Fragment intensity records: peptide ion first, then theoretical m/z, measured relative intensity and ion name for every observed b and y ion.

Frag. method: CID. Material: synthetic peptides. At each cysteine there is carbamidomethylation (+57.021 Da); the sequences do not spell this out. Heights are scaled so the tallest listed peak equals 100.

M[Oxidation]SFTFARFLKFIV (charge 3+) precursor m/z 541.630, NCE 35
(694.908 | 100) y11++
(497.316 | 52) y8++
(621.374 | 50) y10++
(483.191 | 50) b4+
(738.424 | 43) y12++
(502.737 | 41) b8++
(753.402 | 32) b12++
(506.334 | 26) y4+
(570.850 | 25) y9++
(429.202 | 20) b7++
(461.797 | 16) y7++
(382.143 | 13) b3+
(235.075 | 12) b2+
(696.860 | 10) b11++
(623.326 | 8) b10++
(559.279 | 8) b9++
(231.170 | 5) y2+
(766.486 | 4) y6+
(383.747 | 4) y6++
(619.418 | 4) y5+
(378.239 | 3) y3+
(630.259 | 3) b5+
(701.296 | 2) b6+
(857.397 | 2) b7+
(310.213 | 2) y5++
(1117.550 | 2) b9+
(922.587 | 1) y7+
(1004.466 | 1) b8+
(993.624 | 1) y8+
(1241.740 | 1) y10+

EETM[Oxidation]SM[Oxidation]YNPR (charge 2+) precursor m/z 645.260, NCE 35
(272.172 | 100) y2+
(516.218 | 76) y8++
(783.345 | 51) y6+
(386.215 | 44) y3+
(549.278 | 38) y4+
(1018.349 | 19) b8+
(507.176 | 17) b4+
(696.313 | 13) y5+
(465.694 | 12) y7++
(1031.428 | 10) y8+
(930.381 | 7) y7+
(904.306 | 6) b7+
(741.243 | 4) b6+
(259.092 | 2) b2+
(594.208 | 1) b5+
(580.739 | 1) y9++
(360.140 | 1) b3+
(1115.402 | 1) b9+

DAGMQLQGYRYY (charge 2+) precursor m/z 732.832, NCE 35
(642.296 | 100) b11++
(501.246 | 84) y3+
(721.330 | 78) y5+
(1120.520 | 75) b10+
(849.389 | 63) y6+
(560.764 | 56) b10++
(964.419 | 51) b9+
(962.473 | 40) y7+
(345.145 | 35) y2+
(616.276 | 33) b6+
(1090.532 | 27) y8+
(639.800 | 23) y10++
(664.309 | 22) y4+
(744.334 | 17) b7+
(503.192 | 13) b5+
(801.356 | 12) b8+
(611.290 | 12) y9++
(675.319 | 10) y11++
(244.093 | 9) b3+
(375.133 | 8) b4+
(545.769 | 8) y8++
(1283.584 | 5) b11+
(1278.594 | 3) y10+
(1221.572 | 2) y9+
(425.198 | 1) y6++
(1349.631 | 1) y11+

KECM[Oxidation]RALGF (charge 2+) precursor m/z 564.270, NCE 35
(870.396 | 100) y7+
(481.731 | 45) b8++
(999.439 | 33) y8+
(453.220 | 21) b7++
(223.108 | 7) y2+
(500.223 | 6) y8++
(407.229 | 6) y4+
(258.145 | 4) b2+
(962.455 | 4) b8+
(166.086 | 3) y1+
(710.365 | 3) y6+
(905.433 | 2) b7+
(435.702 | 2) y7++
(792.349 | 2) b6+
(721.312 | 2) b5+
(396.678 | 2) b6++
(418.175 | 1) b3+
(361.160 | 1) b5++
(336.192 | 1) y3+
(282.169 | 1) y5++
(283.109 | 1) b4++
(565.211 | 1) b4+
(563.330 | 1) y5+

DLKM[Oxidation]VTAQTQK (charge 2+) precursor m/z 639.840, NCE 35
(582.326 | 100) y10++
(525.784 | 65) y9++
(922.466 | 60) y8+
(775.402 | 46) b7+
(775.431 | 46) y7+
(676.362 | 42) y6+
(575.315 | 20) y5+
(603.317 | 15) b5+
(504.249 | 15) b4+
(504.278 | 15) y4+
(376.219 | 11) y3+
(357.213 | 7) b3+
(903.460 | 6) b8+
(704.365 | 6) b6+
(1132.567 | 5) b10+
(1050.561 | 4) y9+
(1004.508 | 3) b9+
(566.787 | 2) b10++
(275.171 | 2) y2+
(461.737 | 1) y8++
(502.758 | 1) b9++
(452.234 | 1) b8++
(229.118 | 1) b2+
(388.205 | 1) b7++
(388.219 | 1) y7++
(302.162 | 1) b5++
(288.161 | 1) y5++
(1163.645 | 1) y10+

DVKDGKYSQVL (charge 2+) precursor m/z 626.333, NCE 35
(519.285 | 100) y9++
(568.819 | 79) y10++
(909.468 | 50) y8+
(560.785 | 50) b10++
(794.441 | 19) y7+
(458.225 | 14) b4+
(1021.495 | 11) b9+
(1037.563 | 10) y9+
(643.341 | 9) b6+
(511.251 | 8) b9++
(609.324 | 7) y5+
(215.103 | 6) b2+
(893.436 | 5) b8+
(806.404 | 5) b7+
(343.198 | 4) b3+
(446.261 | 4) y4+
(515.246 | 4) b5+
(231.170 | 4) y2+
(737.419 | 2) y6+
(447.222 | 1) b8++
(1120.563 | 1) b10+
(359.229 | 1) y3+
(403.706 | 1) b7++
(455.237 | 1) y8++
(369.213 | 1) y6++
(258.127 | 1) b5++

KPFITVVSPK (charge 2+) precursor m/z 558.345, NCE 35
(987.587 | 100) y9+
(494.297 | 73) y9++
(890.535 | 53) y8+
(743.466 | 35) y7+
(630.382 | 30) y6+
(872.524 | 28) b8+
(226.155 | 20) b2+
(244.166 | 18) y2+
(785.492 | 15) b7+
(331.198 | 15) y3+
(486.307 | 11) b4+
(529.334 | 6) y5+
(430.266 | 6) y4+
(969.577 | 5) b9+
(485.292 | 4) b9++
(373.223 | 4) b3+
(686.424 | 3) b6+
(587.355 | 2) b5+
(445.771 | 1) y8++
(436.766 | 1) b8++
(343.715 | 1) b6++
(393.250 | 1) b7++
(372.237 | 1) y7++
(315.695 | 1) y6++
(294.181 | 1) b5++

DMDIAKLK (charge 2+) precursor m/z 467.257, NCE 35
(459.329 | 100) y4+
(409.744 | 76) y7++
(687.440 | 65) y6+
(362.102 | 30) b3+
(572.413 | 22) y5+
(787.402 | 15) b7+
(247.075 | 13) b2+
(388.292 | 8) y3+
(344.224 | 6) y6++
(260.197 | 6) y2+
(475.186 | 5) b4+
(546.223 | 4) b5+
(674.318 | 4) b6+
(147.113 | 4) y1+
(818.480 | 2) y7+
(394.205 | 1) b7++
(230.168 | 1) y4++
(337.663 | 1) b6++

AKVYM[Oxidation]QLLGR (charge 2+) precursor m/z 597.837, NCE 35
(896.466 | 100) y7+
(995.534 | 90) y8+
(733.403 | 31) y6+
(299.208 | 27) b3+
(200.139 | 27) b2+
(586.367 | 25) y5+
(963.533 | 22) b8+
(232.140 | 21) y2+
(562.318 | 21) y9++
(345.224 | 18) y3+
(458.309 | 14) y4+
(462.271 | 14) b4+
(850.449 | 10) b7+
(498.271 | 6) y8++
(510.781 | 5) b9++
(737.365 | 4) b6+
(1020.555 | 4) b9+
(609.307 | 3) b5+
(482.270 | 2) b8++
(175.119 | 2) y1+
(367.205 | 1) y6++
(305.157 | 1) b5++
(425.728 | 1) b7++
(369.186 | 1) b6++

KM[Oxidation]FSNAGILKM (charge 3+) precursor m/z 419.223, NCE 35
(391.237 | 100) y3+
(433.215 | 34) b8++
(348.163 | 30) b6++
(561.343 | 24) y5+
(376.673 | 23) b7++
(553.805 | 23) b10++
(504.321 | 14) y4+
(281.175 | 11) y5++
(373.715 | 10) y7++
(316.694 | 10) y6++
(752.340 | 8) b7+
(150.058 | 8) y1+
(489.758 | 7) b9++
(695.318 | 7) b6+
(624.281 | 6) b5+
(564.283 | 5) y10++
(252.664 | 5) y4++
(510.238 | 4) b4+
(312.644 | 4) b5++
(278.153 | 4) y2+
(978.508 | 2) b9+
(632.380 | 2) y6+
(490.765 | 2) y9++
(865.424 | 2) b8+
(276.138 | 2) b2+
(212.107 | 1) b3++
(980.523 | 1) y9+
(423.206 | 1) b3+
(196.122 | 1) y3++
(139.580 | 1) y2++
(746.423 | 1) y7+

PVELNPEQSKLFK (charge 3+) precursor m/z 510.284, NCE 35
(666.862 | 100) y11++
(716.396 | 35) y12++
(488.777 | 24) y8++
(553.298 | 18) b5+
(750.451 | 17) y6+
(602.340 | 13) y10++
(545.798 | 10) y9++
(197.128 | 7) b2+
(622.392 | 7) y5+
(976.546 | 6) y8+
(326.171 | 6) b3+
(439.255 | 4) b4+
(407.265 | 3) y3+
(294.181 | 3) y2+
(691.869 | 3) b12++
(618.335 | 3) b11++
(779.393 | 2) b7+
(440.250 | 2) y7++
(535.360 | 2) y4+
(879.493 | 1) y7+
(375.729 | 1) y6++
(907.452 | 1) b8+
(650.351 | 1) b6+
(147.113 | 1) y1+
(1090.589 | 1) y9+
(994.484 | 1) b9+
(1122.579 | 1) b10+
(561.793 | 1) b10++
(268.184 | 1) y4++
(1203.673 | 1) y10+
(204.136 | 1) y3++
(1235.663 | 1) b11+

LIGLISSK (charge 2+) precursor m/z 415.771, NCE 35
(604.366 | 100) y6+
(227.175 | 26) b2+
(434.261 | 6) y4+
(397.281 | 4) b4+
(717.451 | 3) y7+
(321.177 | 3) y3+
(510.365 | 2) b5+
(284.197 | 2) b3+
(547.345 | 1) y5+
(359.229 | 1) y7++
(234.145 | 1) y2+
(597.397 | 1) b6+
(147.113 | 1) y1+
(684.429 | 1) b7+
(302.687 | 1) y6++
(217.634 | 1) y4++

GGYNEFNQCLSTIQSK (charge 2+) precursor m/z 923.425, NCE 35
(663.330 | 100) y11++
(663.367 | 100) y6+
(1178.583 | 84) y10+
(936.482 | 57) y8+
(1325.652 | 55) y11+
(1064.541 | 39) y9+
(776.451 | 39) y7+
(576.335 | 36) y5+
(362.203 | 33) y3+
(1183.484 | 29) b10+
(1484.647 | 28) b13+
(475.287 | 20) y4+
(1612.706 | 20) b14+
(1454.694 | 18) y12+
(1270.516 | 16) b11+
(784.872 | 15) y13++
(910.369 | 13) b8+
(668.267 | 12) b6+
(521.199 | 11) b5+
(866.404 | 10) y14++
(1371.563 | 9) b12+
(1070.400 | 7) b9+
(782.310 | 7) b7+
(1699.738 | 7) b15+
(894.915 | 7) y15++
(727.851 | 3) y12++
(392.156 | 2) b4+
(278.114 | 2) b3+
(532.774 | 2) y9++
(1568.737 | 2) y13+
(589.795 | 1) y10++
(1731.801 | 1) y14+